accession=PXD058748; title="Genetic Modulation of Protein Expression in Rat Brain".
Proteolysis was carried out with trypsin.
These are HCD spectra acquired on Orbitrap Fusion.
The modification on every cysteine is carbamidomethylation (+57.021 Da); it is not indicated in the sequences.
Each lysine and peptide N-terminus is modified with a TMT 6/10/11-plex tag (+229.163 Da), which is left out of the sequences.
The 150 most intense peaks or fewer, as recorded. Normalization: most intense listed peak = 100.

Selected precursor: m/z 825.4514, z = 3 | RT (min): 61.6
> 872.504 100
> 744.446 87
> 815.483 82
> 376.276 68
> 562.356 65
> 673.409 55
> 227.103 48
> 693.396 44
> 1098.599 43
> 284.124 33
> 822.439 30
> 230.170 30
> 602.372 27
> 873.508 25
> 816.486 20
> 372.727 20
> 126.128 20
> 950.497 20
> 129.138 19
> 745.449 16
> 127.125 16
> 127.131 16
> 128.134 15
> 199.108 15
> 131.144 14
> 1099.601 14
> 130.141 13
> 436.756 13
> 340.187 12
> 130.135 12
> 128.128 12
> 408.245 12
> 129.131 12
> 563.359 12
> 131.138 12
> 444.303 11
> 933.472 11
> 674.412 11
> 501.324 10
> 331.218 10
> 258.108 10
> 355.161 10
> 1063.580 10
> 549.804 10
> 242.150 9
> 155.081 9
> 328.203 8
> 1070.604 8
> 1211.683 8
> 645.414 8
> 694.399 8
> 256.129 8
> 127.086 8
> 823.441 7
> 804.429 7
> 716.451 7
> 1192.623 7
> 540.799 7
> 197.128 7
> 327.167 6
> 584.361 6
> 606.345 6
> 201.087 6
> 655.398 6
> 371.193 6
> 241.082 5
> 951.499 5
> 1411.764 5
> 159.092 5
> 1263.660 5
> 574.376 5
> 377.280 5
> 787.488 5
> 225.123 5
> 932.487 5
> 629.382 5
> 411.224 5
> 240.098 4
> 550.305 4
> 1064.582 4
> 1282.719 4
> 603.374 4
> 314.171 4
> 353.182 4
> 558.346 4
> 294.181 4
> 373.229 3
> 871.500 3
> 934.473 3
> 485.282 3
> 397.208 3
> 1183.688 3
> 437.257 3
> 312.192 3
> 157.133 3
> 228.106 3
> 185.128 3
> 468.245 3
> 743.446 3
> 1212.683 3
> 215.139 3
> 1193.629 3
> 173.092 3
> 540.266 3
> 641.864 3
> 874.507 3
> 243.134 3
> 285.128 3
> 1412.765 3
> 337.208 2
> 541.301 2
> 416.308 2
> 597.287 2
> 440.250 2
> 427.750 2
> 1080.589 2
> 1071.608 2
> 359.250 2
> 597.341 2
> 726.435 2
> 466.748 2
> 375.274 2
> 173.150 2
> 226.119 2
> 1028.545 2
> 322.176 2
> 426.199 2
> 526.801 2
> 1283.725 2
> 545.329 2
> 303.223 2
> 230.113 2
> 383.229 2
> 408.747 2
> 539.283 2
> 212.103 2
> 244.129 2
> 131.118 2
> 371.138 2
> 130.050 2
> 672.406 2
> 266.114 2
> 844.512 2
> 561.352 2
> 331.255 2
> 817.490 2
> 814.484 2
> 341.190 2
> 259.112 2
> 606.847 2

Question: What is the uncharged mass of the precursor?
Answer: The m/z less the proton mass (1.00728), all multiplied by 3, is 2473.332 Da.

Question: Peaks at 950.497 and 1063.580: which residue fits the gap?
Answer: The difference is 113.083, which corresponds to leucine or isoleucine (L/I), residue mass 113.084.

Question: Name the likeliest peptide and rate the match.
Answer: TLGTAAAGPELAELQEMWK - 0.99

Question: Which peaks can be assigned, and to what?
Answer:
872.504 → b8
744.446 → b6
815.483 → b7
376.276 → y1
562.356 → y2
673.409 → b5
227.103 → int(PE)
693.396 → y3
1098.599 → b10
284.124 → int(GPE)
822.439 → y4
230.170 → tag ion
602.372 → b4
873.508 → b8 13C
816.486 → b7 13C
126.128 → reporter ion
950.497 → y5
129.138 → reporter ion
745.449 → b6 13C
127.125 → reporter ion
127.131 → reporter ion
128.134 → reporter ion
199.108 → int(PE-CO)
131.144 → reporter ion
1099.601 → b10 13C
130.141 → reporter ion
340.187 → int(PEL)
130.135 → reporter ion
128.128 → reporter ion
129.131 → reporter ion
563.359 → y2 13C
131.138 → reporter ion
444.303 → b2
933.472 → y5-NH3
674.412 → b5 13C
501.324 → b3
331.218 → b1
258.108 → int(QE)
355.161 → int(AGPE)
1063.580 → y6
242.150 → int(LQ)
155.081 → int(GP)
1070.604 → a10
1211.683 → b11
645.414 → a5
694.399 → y3 13C
127.086 → int(GP-CO)
823.441 → y4 13C
804.429 → y4-H2O
716.451 → a6
1192.623 → y7
584.361 → b4-H2O
201.087 → int(AE)
655.398 → b5-H2O
371.193 → int(ELQ)
951.499 → y5 13C
1411.764 → b13
159.092 → imm W
1263.660 → y8
574.376 → a4
377.280 → y1 13C
787.488 → a7
225.123 → int(EL-H2O)
932.487 → y5-H2O
411.224 → int(PELA)
240.098 → int(QE-H2O)
1064.582 → y6 13C
1282.719 → b12
603.374 → b4 13C
314.171 → int(ELA)
353.182 → int(ELQ-H2O)
934.473 → y5-NH3 13C
397.208 → int(GPEL)
1183.688 → a11
157.133 → int(LA-CO)
228.106 → int(PE) 13C
185.128 → int(LA)
1212.683 → b11 13C
215.139 → int(EL-CO)
1193.629 → y7 13C
173.092 → int(TA)
540.266 → int(PELAE)
874.507 → b8 13C2
243.134 → int(EL)
285.128 → int(GPE) 13C
1412.765 → b13 13C
416.308 → a2
1080.589 → b10-H2O
1071.608 → a10 13C
359.250 → y1-NH3
726.435 → b6-H2O
466.748 → y5-H2O 2+
226.119 → int(AGP)
322.176 → int(PEL-H2O)
1283.725 → b12 13C
545.329 → y2-NH3
303.223 → a1
230.113 → int(GTA)
212.103 → int(GTA-H2O)
244.129 → int(TAA)
266.114 → int(GPE-H2O)
844.512 → a8
817.490 → b7 13C2
341.190 → int(PEL) 13C
259.112 → int(QE) 13C

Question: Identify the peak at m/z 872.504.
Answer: m/z 872.504, ion b8, the first 8 residues (TLGTAAAG), charge 1+.